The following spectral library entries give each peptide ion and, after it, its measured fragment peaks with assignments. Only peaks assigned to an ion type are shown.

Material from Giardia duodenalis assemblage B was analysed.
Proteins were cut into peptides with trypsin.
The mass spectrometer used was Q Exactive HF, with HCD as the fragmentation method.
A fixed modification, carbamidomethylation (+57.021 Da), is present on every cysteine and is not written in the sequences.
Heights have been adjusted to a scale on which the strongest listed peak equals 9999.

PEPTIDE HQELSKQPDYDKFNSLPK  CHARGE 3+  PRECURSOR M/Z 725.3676
226.155 Th, 2471 y2-18
244.166 Th, 9999 y2
249.098 Th, 2365 b2-17
266.125 Th, 4026 b2
395.166 Th, 1499 b3
426.224 Th, 859 b7^2
508.249 Th, 1788 b4
556.295 Th, 1439 y9^2
595.274 Th, 956 b5
662.329 Th, 3277 y11^2
705.373 Th, 2464 b6-18
723.381 Th, 2029 b6
833.433 Th, 2524 b7-18
834.404 Th, 977 b7-17
851.432 Th, 1339 b7
1111.594 Th, 2104 y9
1226.612 Th, 1369 y10
1323.655 Th, 4481 y11
Confidence: 99%

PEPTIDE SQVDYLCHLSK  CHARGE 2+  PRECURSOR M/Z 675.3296
101.071 Th, 401 imm(Q)
110.072 Th, 999 imm(H)
129.102 Th, 1434 y1-18
130.086 Th, 436 y1-17
133.043 Th, 248 imm(C(cam))
136.076 Th, 1483 imm(Y)
147.113 Th, 856 y1
188.103 Th, 381 a2
198.087 Th, 355 b2-18
199.071 Th, 1042 b2-17
216.098 Th, 9999 b2
216.135 Th, 513 y2-18
234.145 Th, 1037 y2
251.151 Th, 314 HL internal
298.098 Th, 377 CH internal
315.165 Th, 711 b3
347.229 Th, 573 y3
411.182 Th, 515 LCH internal
413.165 Th, 217 b4-17
430.193 Th, 280 b4
460.740 Th, 217 y7^2
484.287 Th, 1017 y4
518.253 Th, 190 y8^2
524.262 Th, 279 LCHL internal
567.785 Th, 489 y9^2
593.270 Th, 443 b10-18^2
622.806 Th, 277 y10-18^2
623.301 Th, 492 y10-17^2
626.306 Th, 205 y5-18
644.320 Th, 1444 y5
757.407 Th, 1027 y6
920.467 Th, 1306 y7
985.431 Th, 197 b8-18
1003.426 Th, 169 b8
1017.493 Th, 208 y8-18
1035.495 Th, 2800 y8
1116.533 Th, 400 b9
1134.558 Th, 2851 y9
Confidence: 99%

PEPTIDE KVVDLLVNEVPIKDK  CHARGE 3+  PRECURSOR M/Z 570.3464
129.102 Th, 7568 y1-18
130.086 Th, 1174 y1-17
147.113 Th, 2729 y1
211.144 Th, 1099 b2-17
244.129 Th, 528 y2-18
262.143 Th, 1105 y2
300.690 Th, 1268 y5^2
327.239 Th, 408 b3
328.186 Th, 699 VDL internal
339.239 Th, 984 PIK internal
342.202 Th, 444 DLL internal
343.162 Th, 970 VNE internal
390.234 Th, 1914 y3
441.273 Th, 1050 b8^2
442.270 Th, 699 b4
454.270 Th, 1299 PIKD internal
503.316 Th, 619 y4
555.352 Th, 2016 b5
582.361 Th, 735 y5-18
600.372 Th, 9999 y5
640.439 Th, 495 a6
668.434 Th, 4165 b6
699.444 Th, 1317 y6
741.426 Th, 395 y13^2
767.506 Th, 1850 b7
828.481 Th, 660 y7
881.548 Th, 1175 b8
925.487 Th, 659 y8-17
942.524 Th, 2071 y8
1010.588 Th, 2021 b9
1041.598 Th, 803 y9
Confidence: 99%

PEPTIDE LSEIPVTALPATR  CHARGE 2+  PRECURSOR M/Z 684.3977
102.055 Th, 962 imm(E)
173.129 Th, 465 a2
175.119 Th, 761 y1
183.113 Th, 1278 b2-18
201.123 Th, 1120 b2
298.175 Th, 279 PVT internal
312.155 Th, 4004 b3-18
330.166 Th, 3213 b3
369.215 Th, 327 PVTA internal
415.254 Th, 746 a4
427.231 Th, 277 y4-17
443.250 Th, 422 b4
444.258 Th, 977 y4
463.276 Th, 618 y9^2
557.343 Th, 456 y5
628.378 Th, 539 y6
729.427 Th, 1747 y7
828.496 Th, 533 y8
925.547 Th, 9999 y9
1038.644 Th, 242 y10
Confidence: 99%

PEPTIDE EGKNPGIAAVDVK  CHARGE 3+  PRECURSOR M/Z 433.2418
102.055 Th, 1358 a1
129.102 Th, 7429 y1-18
130.086 Th, 1372 y1-17
147.113 Th, 6301 y1
228.171 Th, 1034 y2-18
242.150 Th, 1229 GIA internal
246.181 Th, 9999 y2
254.629 Th, 1012 b5-18^2
283.140 Th, 1461 b6-18^2
286.140 Th, 3337 AVD internal
297.157 Th, 2423 b3-18
357.176 Th, 4965 AAVD internal
361.209 Th, 2459 y3
385.209 Th, 1044 AVDV internal
411.198 Th, 5444 b4-18
460.278 Th, 4765 y4
531.314 Th, 5141 y5
565.274 Th, 9632 b6-18
583.284 Th, 2242 b6
602.352 Th, 8504 y6
678.358 Th, 2794 b7-18
715.433 Th, 972 y7
Confidence: 99%